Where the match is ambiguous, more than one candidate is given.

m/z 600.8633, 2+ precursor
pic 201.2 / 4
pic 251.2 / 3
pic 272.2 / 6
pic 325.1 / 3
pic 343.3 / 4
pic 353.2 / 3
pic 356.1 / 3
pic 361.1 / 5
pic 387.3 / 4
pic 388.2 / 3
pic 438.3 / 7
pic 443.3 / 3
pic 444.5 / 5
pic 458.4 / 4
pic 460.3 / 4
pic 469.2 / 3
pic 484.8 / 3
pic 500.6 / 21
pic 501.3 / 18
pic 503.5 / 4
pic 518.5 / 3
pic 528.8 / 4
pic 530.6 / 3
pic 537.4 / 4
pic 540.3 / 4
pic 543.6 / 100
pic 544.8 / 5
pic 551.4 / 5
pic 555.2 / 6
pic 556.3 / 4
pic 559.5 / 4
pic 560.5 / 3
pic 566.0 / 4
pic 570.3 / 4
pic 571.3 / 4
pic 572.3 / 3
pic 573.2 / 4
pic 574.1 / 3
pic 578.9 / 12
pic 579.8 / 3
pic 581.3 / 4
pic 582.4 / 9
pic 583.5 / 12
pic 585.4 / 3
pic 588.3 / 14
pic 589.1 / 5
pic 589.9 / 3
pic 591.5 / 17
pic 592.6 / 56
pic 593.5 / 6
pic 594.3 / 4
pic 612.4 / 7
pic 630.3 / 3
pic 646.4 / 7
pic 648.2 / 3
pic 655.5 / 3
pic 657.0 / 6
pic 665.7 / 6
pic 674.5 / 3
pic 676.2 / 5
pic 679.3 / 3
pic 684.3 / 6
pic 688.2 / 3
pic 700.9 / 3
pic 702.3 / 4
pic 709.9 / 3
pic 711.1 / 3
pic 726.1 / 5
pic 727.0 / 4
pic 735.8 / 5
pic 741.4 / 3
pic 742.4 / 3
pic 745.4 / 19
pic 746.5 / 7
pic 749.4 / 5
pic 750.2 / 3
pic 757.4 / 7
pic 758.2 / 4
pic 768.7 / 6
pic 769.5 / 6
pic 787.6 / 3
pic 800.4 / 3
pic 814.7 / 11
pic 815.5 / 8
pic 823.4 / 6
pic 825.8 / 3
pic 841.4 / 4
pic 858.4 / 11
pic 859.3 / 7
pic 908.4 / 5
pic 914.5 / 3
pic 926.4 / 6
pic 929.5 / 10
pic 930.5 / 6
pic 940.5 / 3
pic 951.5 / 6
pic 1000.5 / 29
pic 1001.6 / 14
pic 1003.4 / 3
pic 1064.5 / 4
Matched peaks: {"388.2": "y3 +LKK", "646.4": "y5 +EE", "745.4": "y6 +V", "858.4": "y7 +L", "929.5": "y8 +A", "1000.5": "y9 +A", "500.6": "y9^2+", "272.2": "b3 +TVA", "555.2": "b6 +ALV", "684.3": "b7 +E", "926.4": "b9 +EL", "841.4": "y7-NH3", "325.1": "b4-H2O", "438.3": "b5-H2O", "591.5": "p-H2O^2+", "746.5": "y6 13C", "859.3": "y7 13C", "930.5": "y8 13C", "1001.6": "y9 13C"}
What it could be:
1. TVAALVEELKK 0.99
Modifications: none
Chemical formula: C54H97N13O17
Calculated mass: 1199.7125 Da
Intensity explained: 27%
Backbone bonds with an ion: 8 of 10
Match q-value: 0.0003
Residues the ladder does not order: T1-V2

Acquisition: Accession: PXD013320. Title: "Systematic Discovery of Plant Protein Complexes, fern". Taxon: Ceratopteris richardii. Native protein complexes of fern (Ceratopteris richardii) frond extract were separated by size exclusion chromatography to profile co-fractionating proteins. Runs are consecutive fractions of a single separation, with no treatment comparison. Conditions of this sample: run type: fraction series; material: frond extract; extract: native extract, size exclusion chromatography. The sample was digested using trypsin. The mass spectrometer used for acquisition was Orbitrap Fusion. Fragment masses are of low resolution, good to about 0.5 m/z.